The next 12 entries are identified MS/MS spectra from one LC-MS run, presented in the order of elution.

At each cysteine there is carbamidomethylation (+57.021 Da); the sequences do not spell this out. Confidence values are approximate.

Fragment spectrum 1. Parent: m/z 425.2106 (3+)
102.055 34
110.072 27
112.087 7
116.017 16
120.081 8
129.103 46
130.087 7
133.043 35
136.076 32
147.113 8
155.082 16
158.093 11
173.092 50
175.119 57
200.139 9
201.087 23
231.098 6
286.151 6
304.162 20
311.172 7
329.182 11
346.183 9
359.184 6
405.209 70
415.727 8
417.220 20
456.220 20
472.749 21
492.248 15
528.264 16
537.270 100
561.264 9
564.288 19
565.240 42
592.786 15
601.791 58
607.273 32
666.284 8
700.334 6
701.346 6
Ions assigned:
- y1+ +R, 175.119
- y2+ +E, 304.162
- y4+ +EQ, 561.264
- y5++ +R, 359.184
- y6++ +I, 415.727
- y7++ +N, 472.749
- y8++ +E, 537.270
- y9++ +E, 601.791
- b2+ +AE, 201.087
- y1-NH3+, 158.093
- y2-H2O+, 286.151
- y5-NH3+, 700.334
- y8-H2O++, 528.264
- y9-H2O++, 592.786
- a2+, 173.092
- imm E, 102.055
- imm R-NH3, 112.087
Shortlist:
  AEENIREQER (prob. 99%)
Modifications: none
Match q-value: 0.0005

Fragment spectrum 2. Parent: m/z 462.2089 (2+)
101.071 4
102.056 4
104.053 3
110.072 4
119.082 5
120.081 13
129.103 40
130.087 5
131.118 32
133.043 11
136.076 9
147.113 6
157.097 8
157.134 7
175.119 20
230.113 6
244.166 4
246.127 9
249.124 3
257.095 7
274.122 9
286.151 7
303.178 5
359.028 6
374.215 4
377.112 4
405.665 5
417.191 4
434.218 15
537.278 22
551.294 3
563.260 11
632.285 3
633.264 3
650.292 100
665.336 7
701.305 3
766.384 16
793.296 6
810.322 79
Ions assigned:
- y1+ +R, 175.119
- y2+ +Q, 303.178
- y3+ +M, 434.218
- y4+ +E, 563.260
- y5+ +S, 650.292
- y6+ +C, 810.322
- y6++, 405.665
- b2+ +IC, 274.122
- y2-NH3+, 286.151
- y3-NH3+, 417.191
- y5-H2O+, 632.285
- y5-NH3+, 633.264
- y6-NH3+, 793.296
- a2+, 246.127
- internal-CSE, 377.112
- imm Q, 101.071
- imm E, 102.056
- imm M, 104.053
- imm C(cam), 133.043
Shortlist:
  ICSEMQR (prob. 99%)
Modifications: only the fixed ones
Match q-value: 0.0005

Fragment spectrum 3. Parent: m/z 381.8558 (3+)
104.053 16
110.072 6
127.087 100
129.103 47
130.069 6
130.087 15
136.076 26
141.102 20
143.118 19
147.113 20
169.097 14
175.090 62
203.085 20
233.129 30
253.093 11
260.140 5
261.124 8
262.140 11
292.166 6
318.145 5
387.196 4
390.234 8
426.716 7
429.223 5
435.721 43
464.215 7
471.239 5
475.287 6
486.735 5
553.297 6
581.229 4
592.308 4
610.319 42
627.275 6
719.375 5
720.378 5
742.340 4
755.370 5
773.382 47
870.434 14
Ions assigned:
- y1+ +K, 147.113
- y2+ +D, 262.140
- y3+ +K, 390.234
- y4+ +Y, 553.297
- y5+ +G, 610.319
- y6+ +Y, 773.382
- y6++, 387.196
- y7+ +P, 870.434
- y7++, 435.721
- y8++ +A, 471.239
- b2+ +AM, 203.085
- y1-H2O+, 129.103
- y1-NH3+, 130.087
- y5-H2O+, 592.308
- y6-H2O+, 755.370
- y7-H2O++, 426.716
- a2+, 175.090
- internal-AP-CO, 141.102
- internal-AP, 169.097
- internal-PY-CO, 233.129
- internal-PY, 261.124
- internal-YK, 292.166
- internal-PYG, 318.145
- internal-GYKD, 464.215
- imm M, 104.053
- imm Y, 136.076
Shortlist:
  AMAPYGYKDK (prob. 99%)
Modifications: none
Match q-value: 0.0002

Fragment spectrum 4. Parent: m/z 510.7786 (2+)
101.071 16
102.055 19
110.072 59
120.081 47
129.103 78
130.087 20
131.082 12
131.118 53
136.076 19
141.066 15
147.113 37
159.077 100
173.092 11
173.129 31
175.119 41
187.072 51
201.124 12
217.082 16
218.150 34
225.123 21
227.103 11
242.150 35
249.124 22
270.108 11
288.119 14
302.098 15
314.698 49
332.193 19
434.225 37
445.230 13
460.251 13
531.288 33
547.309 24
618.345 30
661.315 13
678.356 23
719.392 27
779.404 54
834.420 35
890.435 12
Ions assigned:
- y1+ +K, 147.113
- y2+ +A, 218.150
- y3+ +N, 332.193
- y4+ +Q, 460.251
- y5+ +A, 531.288
- y6+ +F, 678.356
- y7+ +T, 779.404
- b2+ +LQ, 242.150
- y1-H2O+, 129.103
- y1-NH3+, 130.087
- y2-NH3+, 201.124
- y8-NH3+, 890.435
- y8-H2O++, 445.230
- b2-NH3+, 225.123
- imm Q, 101.071
- imm F, 120.081
Shortlist:
  LQTFAQNAK (prob. 99%)
Modifications: none
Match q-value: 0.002

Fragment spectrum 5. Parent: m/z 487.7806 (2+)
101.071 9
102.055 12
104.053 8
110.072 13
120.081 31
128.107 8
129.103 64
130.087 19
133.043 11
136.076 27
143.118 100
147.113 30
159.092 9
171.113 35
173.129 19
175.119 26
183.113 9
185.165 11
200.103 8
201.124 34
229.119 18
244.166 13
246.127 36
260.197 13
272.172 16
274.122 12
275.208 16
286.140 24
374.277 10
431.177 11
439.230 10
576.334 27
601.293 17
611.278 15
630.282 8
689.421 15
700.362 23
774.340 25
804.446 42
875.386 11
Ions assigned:
- y1+ +K, 147.113
- y2+ +K, 275.208
- y3+ +V, 374.277
- y5+ +SD, 576.334
- y6+ +I, 689.421
- y7+ +D, 804.446
- b2+ +GL, 171.113
- b3+ +D, 286.140
- y1-H2O+, 129.103
- y1-NH3+, 130.087
- a2+, 143.118
- internal-IS-CO, 173.129
- internal-IS-H2O, 183.113
- internal-IS, 201.124
- internal-LD, 229.119
- internal-DISD, 431.177
Shortlist:
  GLDISDVKK (prob. 99%)
Modifications: none
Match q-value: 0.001

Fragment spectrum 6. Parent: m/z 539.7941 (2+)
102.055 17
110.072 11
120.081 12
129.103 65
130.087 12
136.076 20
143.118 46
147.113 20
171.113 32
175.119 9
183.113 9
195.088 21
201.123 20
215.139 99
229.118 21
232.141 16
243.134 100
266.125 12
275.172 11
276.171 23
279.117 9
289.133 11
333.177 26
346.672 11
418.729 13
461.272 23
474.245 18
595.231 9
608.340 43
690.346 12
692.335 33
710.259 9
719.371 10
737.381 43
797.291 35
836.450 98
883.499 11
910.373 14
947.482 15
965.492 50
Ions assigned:
- y1+ +K, 147.113
- y3+ +GE, 333.177
- y4+ +K, 461.272
- y5+ +F, 608.340
- y6+ +E, 737.381
- y7+ +V, 836.450
- y7++, 418.729
- y8+ +E, 965.492
- b2+ +IE, 243.134
- y1-H2O+, 129.103
- y1-NH3+, 130.087
- y6-H2O+, 719.371
- y8-H2O+, 947.482
- y8-H2O++, 474.245
- a2+, 215.139
- internal-EV-CO, 201.123
- internal-EV, 229.118
- internal-FK, 276.171
- imm E, 102.055
- imm F, 120.081
Shortlist:
  IEVEFKGEK (prob. 99%)
Modifications: none
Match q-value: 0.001

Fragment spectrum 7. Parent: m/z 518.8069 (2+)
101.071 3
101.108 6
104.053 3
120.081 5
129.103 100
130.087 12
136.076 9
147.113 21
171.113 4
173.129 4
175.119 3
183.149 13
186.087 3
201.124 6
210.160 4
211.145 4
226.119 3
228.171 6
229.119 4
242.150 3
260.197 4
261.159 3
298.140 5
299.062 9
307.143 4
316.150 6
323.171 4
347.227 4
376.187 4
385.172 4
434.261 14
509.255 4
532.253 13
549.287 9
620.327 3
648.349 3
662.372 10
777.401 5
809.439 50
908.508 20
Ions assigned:
- y1+ +K, 147.113
- y2+ +I, 260.197
- y3+ +S, 347.227
- y4+ +S, 434.261
- y5+ +D, 549.287
- y6+ +I, 662.372
- y7+ +F, 809.439
- y8+ +V, 908.508
- b2+ +KV, 228.171
- y1-H2O+, 129.103
- y1-NH3+, 130.087
- b2-H2O+, 210.160
- b2-NH3+, 211.145
- a1+, 101.108
- internal-SI-CO, 173.129
- internal-SI, 201.124
- internal-ID, 229.119
- internal-FI, 261.159
- internal-IDS-H2O, 298.140
- internal-IDS, 316.150
- internal-FID, 376.187
- imm F, 120.081
Shortlist:
  KVFIDSSIK (prob. 99%)
Modifications: none
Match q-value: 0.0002

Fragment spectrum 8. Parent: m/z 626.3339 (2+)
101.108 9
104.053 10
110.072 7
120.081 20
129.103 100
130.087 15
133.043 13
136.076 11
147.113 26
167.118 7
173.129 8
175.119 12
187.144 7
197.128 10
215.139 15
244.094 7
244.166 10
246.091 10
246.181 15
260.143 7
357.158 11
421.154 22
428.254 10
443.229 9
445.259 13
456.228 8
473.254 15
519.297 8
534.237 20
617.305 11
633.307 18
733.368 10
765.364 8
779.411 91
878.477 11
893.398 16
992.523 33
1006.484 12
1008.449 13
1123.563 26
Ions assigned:
- y1+ +K, 147.113
- y2+ +V, 246.181
- y4+ +CI, 519.297
- y6+ +PY, 779.411
- y7+ +V, 878.477
- y8+ +N, 992.523
- y9+ +M, 1123.563
- b2+ +KM, 260.143
- b4+ +NV, 473.254
- b6+ +PY, 733.368
- b7+ +C, 893.398
- b8+ +I, 1006.484
- y1-H2O+, 129.103
- y1-NH3+, 130.087
- b3-NH3+, 357.158
- b4-NH3+, 456.228
- a1+, 101.108
- a4+, 445.259
- internal-VP, 197.128
- internal-MN, 246.091
- internal-PYC, 421.154
- internal-PYCI, 534.237
- internal-PYCIV, 633.307
- imm M, 104.053
- imm C(cam), 133.043
- imm Y, 136.076
Shortlist:
  KMNVPYCIVK (prob. 99%)
Modifications: only the fixed ones
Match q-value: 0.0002

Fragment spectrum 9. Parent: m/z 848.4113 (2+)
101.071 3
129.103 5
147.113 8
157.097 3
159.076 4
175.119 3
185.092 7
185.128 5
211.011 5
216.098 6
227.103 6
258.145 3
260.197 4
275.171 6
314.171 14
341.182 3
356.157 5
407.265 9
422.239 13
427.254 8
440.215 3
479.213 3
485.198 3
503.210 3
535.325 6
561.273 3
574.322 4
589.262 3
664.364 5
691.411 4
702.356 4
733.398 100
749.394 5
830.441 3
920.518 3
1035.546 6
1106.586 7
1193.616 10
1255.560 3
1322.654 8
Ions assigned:
- y1+ +K, 147.113
- y2+ +I, 260.197
- y3+ +F, 407.265
- y6+ +ANV, 691.411
- y8+ +TQ, 920.518
- y9+ +D, 1035.546
- y10+ +A, 1106.586
- y11+ +S, 1193.616
- y12+ +E, 1322.654
- b2+ +TG, 159.076
- b5+ +SQE, 503.210
- y1-H2O+, 129.103
- b4-H2O+, 356.157
- b5-H2O+, 485.198
- imm Q, 101.071
Shortlist:
  TGSQESADTQANVFIK (prob. 99%)
Modifications: none
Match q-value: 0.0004

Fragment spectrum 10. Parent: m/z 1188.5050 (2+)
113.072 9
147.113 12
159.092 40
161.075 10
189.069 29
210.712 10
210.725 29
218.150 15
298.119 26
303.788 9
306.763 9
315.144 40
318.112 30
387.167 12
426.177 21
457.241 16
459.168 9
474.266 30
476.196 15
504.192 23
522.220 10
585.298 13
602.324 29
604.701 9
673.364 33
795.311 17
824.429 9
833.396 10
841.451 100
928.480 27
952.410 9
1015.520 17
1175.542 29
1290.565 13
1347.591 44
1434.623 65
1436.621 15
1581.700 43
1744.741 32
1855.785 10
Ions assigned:
- y1+ +K, 147.113
- y2+ +A, 218.150
- y4+ +QQ, 474.266
- y5+ +Q, 602.324
- y6+ +A, 673.364
- y8+ +PA, 841.451
- y9+ +S, 928.480
- y10+ +S, 1015.520
- y11+ +C, 1175.542
- y12+ +D, 1290.565
- y13+ +G, 1347.591
- y14+ +S, 1434.623
- y15+ +F, 1581.700
- y16+ +Y, 1744.741
- b2+ +GM, 189.069
- b3+ +E, 318.112
- b4+ +W, 504.192
- b6+ +QY, 795.311
- y4-NH3+, 457.241
- y5-NH3+, 585.298
- y8-NH3+, 824.429
- y17-NH3+, 1855.785
- a2+, 161.075
- a4+, 476.196
- internal-WQ, 315.144
- imm W, 159.092
Shortlist:
  GMEWQYFSGDCSSPAAQQQAK (prob. 99%)
Modifications: only the fixed ones
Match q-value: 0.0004

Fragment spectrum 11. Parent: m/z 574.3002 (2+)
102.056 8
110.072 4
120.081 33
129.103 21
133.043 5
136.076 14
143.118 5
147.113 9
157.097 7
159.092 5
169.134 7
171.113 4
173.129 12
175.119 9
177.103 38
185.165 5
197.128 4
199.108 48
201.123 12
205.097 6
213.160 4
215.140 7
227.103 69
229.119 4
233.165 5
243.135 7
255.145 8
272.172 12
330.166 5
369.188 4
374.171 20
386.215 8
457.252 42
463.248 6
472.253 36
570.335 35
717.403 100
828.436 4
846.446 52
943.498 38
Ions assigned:
- y1+ +R, 175.119
- y2+ +P, 272.172
- y3+ +N, 386.215
- y4+ +A, 457.252
- y5+ +L, 570.335
- y6+ +F, 717.403
- y7+ +E, 846.446
- y8+ +P, 943.498
- y8++, 472.253
- b2+ +GF, 205.097
- y2-NH3+, 255.145
- y3-NH3+, 369.188
- y7-H2O+, 828.436
- y8-H2O++, 463.248
- a2+, 177.103
- internal-PE-CO, 199.108
- internal-PE, 227.103
- internal-FPE, 374.171
- imm E, 102.056
- imm F, 120.081
Shortlist:
  GFPEFLANPR (prob. 99%)
Modifications: none
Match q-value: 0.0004

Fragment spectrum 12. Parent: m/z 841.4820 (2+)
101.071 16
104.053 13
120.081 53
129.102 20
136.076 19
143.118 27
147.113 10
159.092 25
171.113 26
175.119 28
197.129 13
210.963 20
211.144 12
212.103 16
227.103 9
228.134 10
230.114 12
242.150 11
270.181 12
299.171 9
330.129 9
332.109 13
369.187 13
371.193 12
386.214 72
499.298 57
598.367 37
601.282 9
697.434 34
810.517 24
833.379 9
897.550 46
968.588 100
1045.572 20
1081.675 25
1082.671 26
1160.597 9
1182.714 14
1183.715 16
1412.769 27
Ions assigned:
- y1+ +R, 175.119
- y3+ +PN, 386.214
- y4+ +L, 499.298
- y5+ +V, 598.367
- y6+ +V, 697.434
- y7+ +L, 810.517
- y8+ +S, 897.550
- y9+ +A, 968.588
- y10+ +I, 1081.675
- y11+ +T, 1182.714
- y13+ +DD, 1412.769
- b2+ +GI, 171.113
- b3+ +V, 270.181
- b6+ +DDT, 601.282
- y3-NH3+, 369.187
- a2+, 143.118
- internal-LP, 211.144
- internal-PN, 212.103
- internal-VDD, 330.129
- internal-DDT, 332.109
- y10+ 13C, 1082.671
- y11+ 13C, 1183.715
Shortlist:
  GIVDDTIASLVVLPNR (prob. 99%)
Modifications: none
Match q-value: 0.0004

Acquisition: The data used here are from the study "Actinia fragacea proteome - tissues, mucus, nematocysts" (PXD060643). The analysed material came from Actinia fragacea. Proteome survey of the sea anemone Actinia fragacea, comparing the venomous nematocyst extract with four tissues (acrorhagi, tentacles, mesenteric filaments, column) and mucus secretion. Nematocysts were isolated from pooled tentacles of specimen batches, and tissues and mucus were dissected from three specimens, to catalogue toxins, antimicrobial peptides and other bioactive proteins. Digestion: trypsin. Recorded with HCD fragmentation (instrument: Q Exactive HF).